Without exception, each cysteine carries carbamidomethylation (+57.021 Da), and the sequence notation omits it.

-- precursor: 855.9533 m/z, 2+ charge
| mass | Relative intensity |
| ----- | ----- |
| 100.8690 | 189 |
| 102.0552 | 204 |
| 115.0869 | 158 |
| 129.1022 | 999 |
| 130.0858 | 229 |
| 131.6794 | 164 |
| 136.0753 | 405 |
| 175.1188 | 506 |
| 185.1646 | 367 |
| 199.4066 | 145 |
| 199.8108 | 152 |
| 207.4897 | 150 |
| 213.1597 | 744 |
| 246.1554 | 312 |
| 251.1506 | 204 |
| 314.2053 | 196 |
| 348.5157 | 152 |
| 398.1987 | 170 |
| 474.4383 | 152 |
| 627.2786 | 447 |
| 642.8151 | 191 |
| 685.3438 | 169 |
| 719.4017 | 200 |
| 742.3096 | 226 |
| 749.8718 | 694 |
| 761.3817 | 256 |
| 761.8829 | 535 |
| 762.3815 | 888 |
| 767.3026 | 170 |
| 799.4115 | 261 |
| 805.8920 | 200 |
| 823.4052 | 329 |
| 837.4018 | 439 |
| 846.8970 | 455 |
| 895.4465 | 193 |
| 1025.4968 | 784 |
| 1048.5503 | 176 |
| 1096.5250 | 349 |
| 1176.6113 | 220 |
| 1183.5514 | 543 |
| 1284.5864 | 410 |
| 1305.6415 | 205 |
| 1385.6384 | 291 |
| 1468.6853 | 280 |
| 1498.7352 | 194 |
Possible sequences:
1) IVLTTSAGIIDHDEAR - confident, 99%
PTMs: none
Monoisotopic mass: 1709.8948 Da
Mass error: -1.6 ppm
Explained intensity: 43%
Bond coverage: 11 of 15
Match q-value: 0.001
From protein: 40S ribosomal protein S15a (AXG93_209s1160, A0A176W5G8)
Location: 102-117
Specificity: one end was not made by the enzyme
Fragment assignments:
m/z 1025.4968: y9+
m/z 213.1597: b2+
m/z 749.8718: y14++
m/z 1183.5514: y11+
m/z 175.1188: y1+
m/z 627.2786: y5+
m/z 185.1646: a2+
m/z 1096.5250: y10+
m/z 246.1554: y2+
m/z 1385.6384: y13+
m/z 799.4115: y15++
m/z 742.3096: y6+
m/z 102.0552: Imm-E
m/z 314.2053: internal-VLT
m/z 1498.7352: y14+
m/z 642.8151: y12++

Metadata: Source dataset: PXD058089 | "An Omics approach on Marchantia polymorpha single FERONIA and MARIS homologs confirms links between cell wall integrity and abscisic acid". Source species: Marchantia polymorpha. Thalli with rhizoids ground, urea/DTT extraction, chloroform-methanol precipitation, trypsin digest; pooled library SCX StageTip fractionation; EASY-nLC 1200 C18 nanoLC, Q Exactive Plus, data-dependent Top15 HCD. Sample details: run type: fraction series; material: thallus with rhizoids; pooled conditions: Tak-1, Tak-2, Mpfer-1, Mpmri-1; extract: strong cation exchange fractionation; fraction: SCX fraction 8. Proteins were subjected to digestion with trypsin. Spectra from Q Exactive Plus, fragmentation method HCD.